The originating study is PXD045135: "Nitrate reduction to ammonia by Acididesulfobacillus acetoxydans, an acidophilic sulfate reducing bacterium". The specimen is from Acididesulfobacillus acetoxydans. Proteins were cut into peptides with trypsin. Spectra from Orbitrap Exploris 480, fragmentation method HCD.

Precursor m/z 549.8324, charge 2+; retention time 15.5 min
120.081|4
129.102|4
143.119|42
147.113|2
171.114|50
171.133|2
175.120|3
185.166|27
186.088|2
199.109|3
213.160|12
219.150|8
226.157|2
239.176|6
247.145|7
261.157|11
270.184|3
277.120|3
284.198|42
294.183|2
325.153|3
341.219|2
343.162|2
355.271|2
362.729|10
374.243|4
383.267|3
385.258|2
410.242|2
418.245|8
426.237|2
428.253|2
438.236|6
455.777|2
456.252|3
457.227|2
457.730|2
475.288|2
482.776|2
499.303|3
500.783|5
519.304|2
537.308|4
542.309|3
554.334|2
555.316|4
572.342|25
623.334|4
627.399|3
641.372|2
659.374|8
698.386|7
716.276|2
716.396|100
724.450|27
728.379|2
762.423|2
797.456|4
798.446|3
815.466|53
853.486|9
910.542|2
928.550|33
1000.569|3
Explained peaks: 147.11 -> y1, 261.16 -> y2, 374.24 -> y3, 475.29 -> y4, 572.34 -> y5, 659.37 -> y6, 716.40 -> y7, 815.47 -> y8, 928.55 -> y9, 171.11 -> b2, 284.20 -> b3, 383.27 -> b4, 129.10 -> y1-18, 554.33 -> y5-18, 555.32 -> y5-17, 698.39 -> y7-18, 797.46 -> y8-18, 798.45 -> y8-17, 910.54 -> y9-18, 455.78 -> y9-18(2+), 143.12 -> a2, 355.27 -> a4, 185.17 -> int. VL-28, 199.11 -> int. PT, 213.16 -> int. VL, 270.18 -> int. LVG, 343.16 -> int. GSPT, 426.24 -> int. PTIN
Call: AVLVGSPTINK (99%)
PTMs: none
Elemental formula: C49H87N13O15
Theoretical neutral mass: 1097.6445 Da
Cleavages seen: 9 of 10
Source protein: Anaerobic nitric oxide reductase flavorubredoxin (DEACI_1566, A0A8S0WYQ5)
Measured neutral mass: 1097.650 Da
Stretches of unproven order: A1-V2
Likely also present: VFEPKNPLR (2+, m/z 550.32): 175.12 -> y1, 247.15 -> b2, 385.26 -> y3, 499.30 -> y4, 627.40 -> y5, 724.45 -> y6